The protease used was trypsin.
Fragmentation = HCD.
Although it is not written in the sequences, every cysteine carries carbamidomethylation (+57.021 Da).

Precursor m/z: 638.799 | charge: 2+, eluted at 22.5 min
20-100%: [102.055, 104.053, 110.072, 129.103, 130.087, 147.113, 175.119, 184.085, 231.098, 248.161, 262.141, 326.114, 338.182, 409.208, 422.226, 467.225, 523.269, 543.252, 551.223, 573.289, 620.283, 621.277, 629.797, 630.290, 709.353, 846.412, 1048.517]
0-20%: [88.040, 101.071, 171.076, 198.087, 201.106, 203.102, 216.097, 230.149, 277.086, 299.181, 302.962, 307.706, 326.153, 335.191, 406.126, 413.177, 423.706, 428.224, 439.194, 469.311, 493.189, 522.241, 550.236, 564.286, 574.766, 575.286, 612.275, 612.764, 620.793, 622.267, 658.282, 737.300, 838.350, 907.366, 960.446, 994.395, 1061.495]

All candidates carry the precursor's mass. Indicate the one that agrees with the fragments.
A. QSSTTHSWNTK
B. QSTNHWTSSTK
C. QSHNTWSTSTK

Final answer: B, QSTNHWTSSTK.

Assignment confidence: high, 99%
Peak identities: 147.11 is y1, 248.16 is y2, 335.19 is y3, 422.23 is y4, 523.27 is y5, 262.14 is y5^2, 709.35 is y6, 846.41 is y7, 423.71 is y7^2, 960.45 is y8, 1061.50 is y9, 574.77 is y10^2, 216.10 is b2, 129.10 is y1-H2O, 130.09 is y1-NH3, 230.15 is y2-H2O, 522.24 is y9-H2O^2, 198.09 is b2-H2O, 413.18 is b4-H2O, 550.24 is b5-H2O, 551.22 is b5-NH3, 737.30 is b6-NH3, 838.35 is b7-NH3, 101.07 is a1, 629.80 is parent-H2O^2, 630.29 is parent-NH3^2, 110.07 is immonium H